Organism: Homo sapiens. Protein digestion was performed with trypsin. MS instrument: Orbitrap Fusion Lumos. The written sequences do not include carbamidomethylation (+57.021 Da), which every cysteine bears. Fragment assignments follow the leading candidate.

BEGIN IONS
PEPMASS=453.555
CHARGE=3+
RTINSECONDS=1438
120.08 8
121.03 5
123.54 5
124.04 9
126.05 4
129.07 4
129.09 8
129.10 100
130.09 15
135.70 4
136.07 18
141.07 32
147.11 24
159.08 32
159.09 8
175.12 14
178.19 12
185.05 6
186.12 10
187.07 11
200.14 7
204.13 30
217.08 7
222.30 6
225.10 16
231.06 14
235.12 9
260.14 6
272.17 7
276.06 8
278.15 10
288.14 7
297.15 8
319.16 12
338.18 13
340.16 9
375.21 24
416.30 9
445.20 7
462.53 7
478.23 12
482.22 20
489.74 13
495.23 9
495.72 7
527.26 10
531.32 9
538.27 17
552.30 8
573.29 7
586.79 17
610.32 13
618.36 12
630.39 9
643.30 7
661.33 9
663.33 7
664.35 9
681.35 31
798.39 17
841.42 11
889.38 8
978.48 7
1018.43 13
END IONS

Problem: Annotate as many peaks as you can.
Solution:
| m/z | ion |
|---|---|
| 147.11 | y(1) |
| 278.15 | y(2) |
| 375.21 | y(3) |
| 841.42 | y(7) |
| 978.48 | y(8) |
| 489.74 | y(8)++ |
| 538.27 | y(9)++ |
| 586.79 | y(10)++ |
| 187.07 | b(2) |
| 129.10 | y(1)-H2O |
| 130.09 | y(1)-NH3 |
| 260.14 | y(2)-H2O |
| 159.08 | a(2) |
| 661.33 | internal PPHSEL |

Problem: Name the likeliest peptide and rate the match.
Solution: GEPPHSELHPMK
P(correct): 99%

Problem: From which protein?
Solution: Serine/threonine-protein kinase 24 (STK24, Q9Y6E0), residues 227 to 238.

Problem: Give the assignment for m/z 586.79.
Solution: Peak m/z 586.79 -> y(10)++: the last 10 residues (PPHSELHPMK), charge 2+.

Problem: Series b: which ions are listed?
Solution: b2.

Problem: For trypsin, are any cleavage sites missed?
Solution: No missed cleavages.